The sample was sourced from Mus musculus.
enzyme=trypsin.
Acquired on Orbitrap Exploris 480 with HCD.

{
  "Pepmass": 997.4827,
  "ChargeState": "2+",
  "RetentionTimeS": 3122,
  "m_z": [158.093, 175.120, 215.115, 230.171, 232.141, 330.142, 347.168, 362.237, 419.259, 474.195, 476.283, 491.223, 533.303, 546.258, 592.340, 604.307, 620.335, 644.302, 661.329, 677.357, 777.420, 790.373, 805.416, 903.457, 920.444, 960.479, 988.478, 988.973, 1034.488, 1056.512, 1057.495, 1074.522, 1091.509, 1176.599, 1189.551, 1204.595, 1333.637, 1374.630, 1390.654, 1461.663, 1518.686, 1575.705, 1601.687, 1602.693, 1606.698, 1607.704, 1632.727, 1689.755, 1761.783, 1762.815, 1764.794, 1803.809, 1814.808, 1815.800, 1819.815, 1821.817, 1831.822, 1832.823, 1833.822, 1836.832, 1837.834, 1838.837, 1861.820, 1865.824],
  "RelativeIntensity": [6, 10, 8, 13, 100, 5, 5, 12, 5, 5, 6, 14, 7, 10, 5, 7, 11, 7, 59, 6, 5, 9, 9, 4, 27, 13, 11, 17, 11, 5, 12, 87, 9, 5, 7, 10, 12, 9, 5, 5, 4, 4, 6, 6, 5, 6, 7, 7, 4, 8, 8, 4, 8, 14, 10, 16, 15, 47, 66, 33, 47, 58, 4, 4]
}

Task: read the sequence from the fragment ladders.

The precursor is at m/z 997.4827, its charge is 2+, and its neutral mass is 1992.951 Da.

Take water plus a proton (19.018) as the start and read the y series from the C-terminus:
y1 175.120: +156.102 = R
y2 232.141: +57.021 = G
y3 347.168: +115.027 = D
y5 491.223: +144.055 = possibly G + S
y6 604.307: +113.084 = L/I
y7 661.329: +57.022 = G
y8 790.373: +129.044 = E
y9 903.457: +113.084 = L/I
y10 960.479: +57.022 = G
y11 1074.522: +114.043 = N
y12 1189.551: +115.029 = D
y14 1374.630: +185.079 = possibly A + N, or G + Q
y15 1461.663: +87.033 = S
y16 1518.686: +57.023 = G
y17 1575.705: +57.019 = G
y18 1632.727: +57.022 = G
Whole peptide (MH+) minus the last y ion: 361.23 = G with the terminal +304.21

Series: b; read from: N-terminus; start: a proton (1.007):
b1 362.237: +361.230 = G with the terminal +304.21
b2 419.259: +57.022 = G
b3 476.283: +57.024 = G
b4 533.303: +57.020 = G
b5 620.335: +87.032 = S
b6 677.357: +57.022 = G
b7 805.416: +128.059 = Q
b8 920.444: +115.028 = D
b9 1034.488: +114.044 = N
b10 1091.509: +57.021 = G
b11 1204.595: +113.086 = L/I
b12 1333.637: +129.042 = E
b13 1390.654: +57.017 = G
b ion 1762.815: +372.161 = a gap consistent with W + W
From: last b ion; to: whole peptide (MH+ - H2O); difference: 213.13 = possibly G + R

The steps fix [TMTpro]-GGGGSGQDNGLEGL[gap 144.055]DGR, where a mass stands for residues that they leave open. Mass does not tell L from I, so L stands for either.

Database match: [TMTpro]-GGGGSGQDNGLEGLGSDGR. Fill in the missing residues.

Gap 144.055 -> GS (144.053)
Total: 1992.942 Da calculated, 1992.951 Da from the precursor.

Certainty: 99%
Matched peaks: 175.120 = y1, 232.141 = y2, 347.168 = y3, 491.223 = y5, 604.307 = y6, 661.329 = y7, 790.373 = y8, 903.457 = y9, 960.479 = y10, 1074.522 = y11, 1189.551 = y12, 1374.630 = y14, 1461.663 = y15, 1518.686 = y16, 1575.705 = y17, 1632.727 = y18, 362.237 = b1, 419.259 = b2, 476.283 = b3, 533.303 = b4, 620.335 = b5, 677.357 = b6, 805.416 = b7, 920.444 = b8, 1034.488 = b9, 1091.509 = b10, 1204.595 = b11, 1333.637 = b12, 1390.654 = b13, 1762.815 = b17, 158.093 = y1-NH3, 215.115 = y2-NH3, 330.142 = y3-NH3, 474.195 = y5-NH3, 644.302 = y7-NH3, 1056.512 = y11-H2O, 1057.495 = y11-NH3, 592.340 = a5, 777.420 = a7, 1176.599 = a11, 988.478 = parent-H2O²⁺, 988.973 = parent-NH3²⁺